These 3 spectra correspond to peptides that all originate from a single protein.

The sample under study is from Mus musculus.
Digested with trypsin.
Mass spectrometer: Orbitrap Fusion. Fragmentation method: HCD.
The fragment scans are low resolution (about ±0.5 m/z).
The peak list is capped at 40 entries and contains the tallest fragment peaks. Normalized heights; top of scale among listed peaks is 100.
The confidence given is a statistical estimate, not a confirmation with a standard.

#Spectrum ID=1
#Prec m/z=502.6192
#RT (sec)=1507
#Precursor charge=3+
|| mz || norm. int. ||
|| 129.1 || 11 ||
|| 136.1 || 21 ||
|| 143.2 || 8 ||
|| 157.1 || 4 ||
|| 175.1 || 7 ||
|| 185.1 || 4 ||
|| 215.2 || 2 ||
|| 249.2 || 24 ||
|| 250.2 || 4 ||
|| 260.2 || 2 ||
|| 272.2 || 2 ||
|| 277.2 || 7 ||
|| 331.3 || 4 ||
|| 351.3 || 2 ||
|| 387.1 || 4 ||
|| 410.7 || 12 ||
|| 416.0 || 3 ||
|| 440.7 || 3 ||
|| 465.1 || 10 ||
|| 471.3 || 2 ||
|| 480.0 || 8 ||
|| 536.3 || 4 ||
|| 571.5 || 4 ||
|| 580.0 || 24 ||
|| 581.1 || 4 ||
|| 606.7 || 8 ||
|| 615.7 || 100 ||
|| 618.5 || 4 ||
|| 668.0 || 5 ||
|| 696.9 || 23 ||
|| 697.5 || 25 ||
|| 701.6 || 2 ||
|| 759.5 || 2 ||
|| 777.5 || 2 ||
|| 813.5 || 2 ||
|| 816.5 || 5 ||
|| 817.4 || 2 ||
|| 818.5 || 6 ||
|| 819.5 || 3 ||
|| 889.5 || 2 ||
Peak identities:
- 136.1: imm(Y)
- 157.1: y1-H2O
- 175.1: y1
- 249.2: a2
- 277.2: b2
- 331.3: y2
- 351.3: y6^2
- 410.7: y11^3
- 416.0: y7^2
- 465.1: y12^3
- 480.0: y8^2
- 536.3: y9^2
- 580.0: y10^2
- 615.7: y11^2
- 696.9: y12^2
- 701.6: y6
- 813.5: y7-NH3
Top hit: LYASLKELAGERR [0.99]

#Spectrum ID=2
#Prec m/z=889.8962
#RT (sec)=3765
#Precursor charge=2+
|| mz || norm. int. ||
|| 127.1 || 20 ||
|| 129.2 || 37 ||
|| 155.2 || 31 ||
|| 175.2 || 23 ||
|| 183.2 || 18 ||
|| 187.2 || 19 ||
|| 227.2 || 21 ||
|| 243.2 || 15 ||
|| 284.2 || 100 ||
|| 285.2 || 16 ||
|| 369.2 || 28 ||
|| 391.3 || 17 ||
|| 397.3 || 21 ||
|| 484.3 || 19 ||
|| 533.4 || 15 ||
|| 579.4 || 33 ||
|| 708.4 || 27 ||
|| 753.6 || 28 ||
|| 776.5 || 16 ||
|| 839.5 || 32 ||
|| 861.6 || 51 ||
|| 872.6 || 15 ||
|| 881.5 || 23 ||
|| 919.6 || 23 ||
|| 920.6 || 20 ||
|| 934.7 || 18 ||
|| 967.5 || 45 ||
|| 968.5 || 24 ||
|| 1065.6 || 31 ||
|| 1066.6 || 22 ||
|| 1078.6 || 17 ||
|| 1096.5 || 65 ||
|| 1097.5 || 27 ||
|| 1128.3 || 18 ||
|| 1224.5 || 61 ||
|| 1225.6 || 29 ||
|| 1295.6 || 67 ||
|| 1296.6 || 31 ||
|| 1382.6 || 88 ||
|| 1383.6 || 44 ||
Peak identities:
- 127.1: a2
- 155.2: b2
- 175.2: y1
- 284.2: b3
- 369.2: a4
- 391.3: y3
- 397.3: b4
- 484.3: b5
- 579.4: y5
- 708.4: y6
- 839.5: y7
- 861.6: y15^2
- 967.5: y8
- 968.5: y8 isotope
- 1096.5: y9
- 1097.5: y9 isotope
- 1224.5: y10
- 1225.6: y10 isotope
- 1295.6: y11
- 1296.6: y11 isotope
- 1382.6: y12
- 1383.6: y12 isotope
Top hit: GPELSAQEQMEGMLCR [0.99]

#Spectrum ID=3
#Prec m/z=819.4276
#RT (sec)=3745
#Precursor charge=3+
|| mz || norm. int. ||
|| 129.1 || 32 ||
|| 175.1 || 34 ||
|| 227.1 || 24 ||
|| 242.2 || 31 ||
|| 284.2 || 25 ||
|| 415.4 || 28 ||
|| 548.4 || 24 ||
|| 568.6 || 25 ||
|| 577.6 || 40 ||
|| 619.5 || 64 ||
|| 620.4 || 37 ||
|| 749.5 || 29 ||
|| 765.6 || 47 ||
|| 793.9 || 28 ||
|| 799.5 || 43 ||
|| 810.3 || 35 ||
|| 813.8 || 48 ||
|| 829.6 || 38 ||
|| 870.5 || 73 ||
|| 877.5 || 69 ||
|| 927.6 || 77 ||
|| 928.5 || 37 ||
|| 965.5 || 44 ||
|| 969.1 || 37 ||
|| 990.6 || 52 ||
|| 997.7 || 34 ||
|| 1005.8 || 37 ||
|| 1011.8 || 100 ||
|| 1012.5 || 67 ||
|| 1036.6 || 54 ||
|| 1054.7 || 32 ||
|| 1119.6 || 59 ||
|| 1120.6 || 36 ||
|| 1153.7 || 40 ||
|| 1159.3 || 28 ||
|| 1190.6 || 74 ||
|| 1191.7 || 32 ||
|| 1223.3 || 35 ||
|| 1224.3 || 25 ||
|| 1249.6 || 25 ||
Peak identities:
- 175.1: y1
- 568.6: b12-H2O^2
- 577.6: b12^2
- 620.4: y4
- 749.5: y5
- 765.6: y12^2
- 793.9: y13^2
- 799.5: b8
- 813.8: precursor-H2O^3
- 829.6: y14^2
- 870.5: b9
- 877.5: y6
- 927.6: b10
- 928.5: b10 isotope
- 990.6: y7
- 1119.6: y8
- 1120.6: y8 isotope
- 1153.7: b12
- 1190.6: y9
- 1191.7: y9 isotope
Top hit: QRTLGTAAAGPELAELQEMWKR [0.99]

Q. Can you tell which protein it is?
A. Spectrin beta chain (Sptbn2, Q68FG2).